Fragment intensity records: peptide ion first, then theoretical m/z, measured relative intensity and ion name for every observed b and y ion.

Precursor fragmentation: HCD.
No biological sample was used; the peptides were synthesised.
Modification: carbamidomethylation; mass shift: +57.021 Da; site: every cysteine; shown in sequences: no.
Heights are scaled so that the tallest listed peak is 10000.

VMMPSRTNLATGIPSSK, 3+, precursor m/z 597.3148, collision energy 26
[
#1 picco 147.113: 200 (y1)
#2 picco 231.116: 3601 (b2)
#3 picco 234.145: 200 (y2)
#4 picco 362.157: 300 (b3)
#5 picco 418.230: 1899 (y4)
#6 picco 515.762: 300 (b9^2)
#7 picco 588.335: 700 (y6)
#8 picco 666.367: 300 (y13^2)
#9 picco 689.383: 1200 (y7)
#10 picco 714.894: 10000 (y14^2)
#11 picco 760.420: 500 (y8)
#12 picco 780.414: 6699 (y15^2)
#13 picco 845.934: 1500 (y16^2)
#14 picco 917.433: 200 (b8)
#15 picco 1030.517: 200 (b9)
]

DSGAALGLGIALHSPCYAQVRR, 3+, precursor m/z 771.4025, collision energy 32
[
#1 picco 175.119: 900 (y1)
#2 picco 203.066: 300 (b2)
#3 picco 260.088: 800 (b3)
#4 picco 331.125: 1000 (b4)
#5 picco 402.162: 1200 (b5)
#6 picco 515.246: 400 (b6)
#7 picco 525.269: 300 (y8^2)
#8 picco 568.785: 300 (y9^2)
#9 picco 637.315: 400 (y10^2)
#10 picco 685.352: 300 (b8)
#11 picco 693.857: 600 (y11^2)
#12 picco 729.375: 1300 (y12^2)
#13 picco 785.917: 200 (y13^2)
#14 picco 814.428: 4099 (y14^2)
#15 picco 870.970: 1400 (y15^2)
#16 picco 899.481: 10000 (y16^2)
#17 picco 926.494: 200 (b11)
#18 picco 956.023: 4600 (y17^2)
#19 picco 991.541: 4099 (y18^2)
#20 picco 1027.060: 500 (y19^2)
#21 picco 1049.531: 400 (y8)
#22 picco 1055.571: 1300 (y20^2)
]

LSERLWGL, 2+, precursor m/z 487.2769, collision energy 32
[
#1 picco 132.102: 1801 (y1)
#2 picco 189.123: 2000 (y2)
#3 picco 201.123: 800 (b2)
#4 picco 300.179: 200 (b5^2)
#5 picco 375.203: 300 (y3)
#6 picco 421.730: 500 (b7^2)
#7 picco 486.267: 1700 (b4)
#8 picco 599.351: 1300 (b5)
#9 picco 644.388: 900 (y5)
#10 picco 773.430: 3799 (y6)
#11 picco 785.430: 2200 (b6)
#12 picco 842.452: 2500 (b7)
#13 picco 860.462: 10000 (y7)
]

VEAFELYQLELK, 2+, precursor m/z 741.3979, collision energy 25
[
#1 picco 147.113: 1200 (y1)
#2 picco 229.118: 10000 (b2)
#3 picco 260.197: 2100 (y2)
#4 picco 300.155: 6401 (b3)
#5 picco 389.239: 1801 (y3)
#6 picco 447.224: 1500 (b4)
#7 picco 502.324: 1801 (y4)
#8 picco 518.290: 200 (y8^2)
#9 picco 576.266: 1500 (b5)
#10 picco 591.824: 500 (y9^2)
#11 picco 627.342: 900 (y10^2)
#12 picco 630.382: 2200 (y5)
#13 picco 689.350: 1400 (b6)
#14 picco 691.864: 400 (y11^2)
#15 picco 793.445: 6699 (y6)
#16 picco 852.414: 600 (b7)
#17 picco 906.529: 5400 (y7)
#18 picco 980.472: 500 (b8)
#19 picco 1035.572: 6401 (y8)
#20 picco 1093.556: 500 (b9)
#21 picco 1182.641: 4299 (y9)
#22 picco 1222.599: 600 (b10)
#23 picco 1253.678: 7798 (y10)
#24 picco 1335.683: 200 (b11)
#25 picco 1382.720: 700 (y11)
]

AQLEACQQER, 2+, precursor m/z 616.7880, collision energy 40
[
#1 picco 175.119: 2800 (y1)
#2 picco 200.103: 10000 (b2)
#3 picco 304.162: 800 (y2)
#4 picco 313.187: 1000 (b3)
#5 picco 360.658: 300 (y5^2)
#6 picco 432.220: 1000 (y3)
#7 picco 442.230: 200 (b4)
#8 picco 560.279: 1400 (y4)
#9 picco 720.309: 3201 (y5)
#10 picco 791.346: 7402 (y6)
#11 picco 920.389: 6899 (y7)
#12 picco 1033.473: 7500 (y8)
]

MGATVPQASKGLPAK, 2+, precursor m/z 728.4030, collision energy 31
[
#1 picco 147.113: 300 (y1)
#2 picco 189.069: 400 (b2)
#3 picco 260.106: 800 (b3)
#4 picco 315.203: 1300 (y3)
#5 picco 361.154: 1200 (b4)
#6 picco 460.222: 600 (b5)
#7 picco 485.308: 300 (y5)
#8 picco 498.795: 2600 (y10^2)
#9 picco 548.330: 400 (y11^2)
#10 picco 598.854: 100 (y12^2)
#11 picco 613.403: 200 (y6)
#12 picco 662.883: 200 (y14^2)
#13 picco 700.435: 300 (y7)
#14 picco 771.472: 500 (y8)
#15 picco 899.531: 200 (y9)
#16 picco 996.584: 10000 (y10)
#17 picco 1095.652: 500 (y11)
#18 picco 1141.603: 400 (b12)
#19 picco 1196.700: 200 (y12)
]

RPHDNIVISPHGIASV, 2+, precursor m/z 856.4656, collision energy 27
[
#1 picco 254.161: 1500 (b2)
#2 picco 506.247: 1000 (b4)
#3 picco 583.320: 1000 (y6)
#4 picco 633.839: 3999 (b11^2)
#5 picco 662.349: 9502 (b12^2)
#6 picco 680.373: 2000 (y7)
#7 picco 718.891: 9502 (b13^2)
#8 picco 733.374: 500 (b6)
#9 picco 754.410: 10000 (b14^2)
#10 picco 767.405: 2000 (y8)
#11 picco 797.926: 2500 (b15^2)
#12 picco 832.442: 1500 (b7)
#13 picco 945.526: 3501 (b8)
#14 picco 1032.558: 3501 (b9)
#15 picco 1266.670: 1000 (b11)
]

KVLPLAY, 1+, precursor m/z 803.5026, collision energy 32
[
#1 picco 182.081: 500 (y1)
#2 picco 228.171: 300 (b2)
#3 picco 253.118: 1300 (y2)
#4 picco 341.255: 3201 (b3)
#5 picco 366.202: 700 (y3)
#6 picco 438.307: 300 (b4)
#7 picco 463.255: 10000 (y4)
#8 picco 551.392: 900 (b5)
#9 picco 576.339: 2800 (y5)
#10 picco 622.429: 2300 (b6)
]

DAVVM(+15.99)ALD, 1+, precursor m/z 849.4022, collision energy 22
[
#1 picco 286.140: 400 (b3)
#2 picco 385.208: 700 (b4)
#3 picco 465.201: 3201 (y4)
#4 picco 532.244: 2900 (b5)
#5 picco 564.270: 2300 (y5)
#6 picco 603.281: 6299 (b6)
#7 picco 663.338: 800 (y6)
#8 picco 716.365: 10000 (b7)
]

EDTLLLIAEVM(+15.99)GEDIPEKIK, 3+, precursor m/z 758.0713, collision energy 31
[
#1 picco 147.113: 2791 (y1)
#2 picco 245.077: 3257 (b2)
#3 picco 260.197: 1976 (y2)
#4 picco 346.124: 4187 (b3)
#5 picco 388.292: 1047 (y3)
#6 picco 459.209: 1860 (b4)
#7 picco 572.293: 1395 (b5)
#8 picco 588.302: 1279 (y10^2)
#9 picco 614.387: 10000 (y5)
#10 picco 637.837: 2791 (y11^2)
#11 picco 685.377: 814 (b6)
#12 picco 702.358: 1976 (y12^2)
#13 picco 727.471: 2209 (y6)
#14 picco 737.877: 6860 (y13^2)
#15 picco 794.419: 6626 (y14^2)
#16 picco 842.498: 1511 (y7)
#17 picco 850.961: 6978 (y15^2)
#18 picco 907.503: 3953 (y16^2)
#19 picco 964.045: 465 (y17^2)
#20 picco 971.541: 814 (y8)
#21 picco 1028.562: 4187 (y9)
#22 picco 1175.598: 3372 (y10)
#23 picco 1274.666: 1395 (y11)
#24 picco 1403.709: 1047 (y12)
#25 picco 1474.746: 1279 (y13)
]